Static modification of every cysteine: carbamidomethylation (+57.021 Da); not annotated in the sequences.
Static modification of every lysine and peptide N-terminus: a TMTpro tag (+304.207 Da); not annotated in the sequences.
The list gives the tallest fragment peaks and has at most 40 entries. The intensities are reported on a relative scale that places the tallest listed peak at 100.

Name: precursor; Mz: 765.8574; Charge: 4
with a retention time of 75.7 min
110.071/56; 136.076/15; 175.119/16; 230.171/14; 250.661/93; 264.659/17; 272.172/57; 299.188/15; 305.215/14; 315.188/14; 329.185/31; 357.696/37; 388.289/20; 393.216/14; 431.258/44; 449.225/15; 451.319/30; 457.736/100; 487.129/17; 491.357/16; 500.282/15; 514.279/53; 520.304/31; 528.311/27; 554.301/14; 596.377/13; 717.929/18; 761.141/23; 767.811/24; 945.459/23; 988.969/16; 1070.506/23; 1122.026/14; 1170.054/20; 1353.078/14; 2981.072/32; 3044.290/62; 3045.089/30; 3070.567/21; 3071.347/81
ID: GS(ph)PPPTYSPSMRPTYMSVADEHLR
Certainty: strong
Close rivals: none
Modifications: phosphorylation on S2; Molecular formula: C124[13C]7H204N33[15N]2O43PS2; Calculated mass: 3059.4207 Da; Intensity explained: 21%; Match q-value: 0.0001; Source protein: Protein tweety homolog 2 (Ttyh2, Q3TH73); Position in protein: 503-526; Organism: Mus musculus
Fragment matches: imm(H) = 110.071, imm(Y) = 136.076, y1 = 175.119, whole tag = 305.215, b2-H3PO4 = 431.258, b3-H3PO4 = 528.311, y4 = 554.301, y16^2 = 945.459, y17^2 = 988.969, y18^2 = 1070.506

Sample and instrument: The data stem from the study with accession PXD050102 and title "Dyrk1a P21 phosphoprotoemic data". The sample analysed here came from Mus musculus. Sample details: material: whole brain; time: postnatal day 21; extract: phosphopeptide immunoaffinity enrichment. Digestion enzyme: trypsin. Measured on Orbitrap Fusion (HCD).